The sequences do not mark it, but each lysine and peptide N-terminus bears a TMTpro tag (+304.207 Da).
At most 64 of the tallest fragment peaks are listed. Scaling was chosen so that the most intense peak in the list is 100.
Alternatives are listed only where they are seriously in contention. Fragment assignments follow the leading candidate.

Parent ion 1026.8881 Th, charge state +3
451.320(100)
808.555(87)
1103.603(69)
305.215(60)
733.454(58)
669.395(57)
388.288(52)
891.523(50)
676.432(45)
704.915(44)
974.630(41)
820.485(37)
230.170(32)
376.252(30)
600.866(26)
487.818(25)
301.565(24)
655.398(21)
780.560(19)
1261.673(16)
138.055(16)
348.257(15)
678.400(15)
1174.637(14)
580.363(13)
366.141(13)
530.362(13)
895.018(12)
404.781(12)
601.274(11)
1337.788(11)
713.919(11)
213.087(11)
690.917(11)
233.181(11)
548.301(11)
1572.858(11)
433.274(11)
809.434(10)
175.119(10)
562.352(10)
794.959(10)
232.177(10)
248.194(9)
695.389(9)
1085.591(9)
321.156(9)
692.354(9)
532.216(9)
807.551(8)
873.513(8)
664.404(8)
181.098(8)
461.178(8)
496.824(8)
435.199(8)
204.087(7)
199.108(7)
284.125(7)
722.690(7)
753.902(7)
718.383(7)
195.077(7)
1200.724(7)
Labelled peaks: 451.320 is y1 +K, 676.432 is y3 +PQ, 733.454 is y4 +G, 820.485 is y5 +S, 891.523 is y6 +A, 1103.603 is y8 +PD, 1174.637 is y9 +A, 1261.673 is y10 +S, 1572.858 is y13 +PTI, 376.252 is b1 +A, 808.555 is b2 +K, 404.781 is b2²⁺, 718.383 is b7²⁺, 753.902 is b8²⁺ +A, 562.352 is y2-NH3, 873.513 is y6-H2O, 1085.591 is y8-H2O, 974.630 is b4-H3PO4, 487.818 is b4-H3PO4²⁺, 1200.724 is b6-H3PO4, 600.866 is b6-H3PO4²⁺, 1337.788 is b7-H3PO4, 669.395 is b7-H3PO4²⁺, 704.915 is b8-H3PO4²⁺, 348.257 is a1, 780.560 is a2, 181.098 is internal PT-H2O, 199.108 is internal PT, 213.087 is internal PD, 284.125 is internal APD, 435.199 is internal PEHA, 530.362 is internal KP, 305.215 is tag ion
Peptide matches: {"AKPS[Phospho]PEHAPTISAPDASGPQK": 0.99}
Formula: C114[13C]21H220N29[15N]6O43P | Theoretical neutral mass: 3077.6369 Da | Error: +1.8 ppm | Bond coverage: 12 of 20 | Protein: Peroxisomal biogenesis factor 19 (Pex19, Q8VCI5) | Position in protein: 32-52 | Precursor neutral mass: 3077.642 Da | Residues the ladder does not order: P3-H7, P9-I11, P14-D15, P19-Q20

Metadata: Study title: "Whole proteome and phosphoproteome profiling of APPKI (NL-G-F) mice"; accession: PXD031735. Source species: Mus musculus. Recorded for this sample: material: brain. Digestion enzyme: trypsin. Instrument = Q Exactive HF; fragmentation = HCD.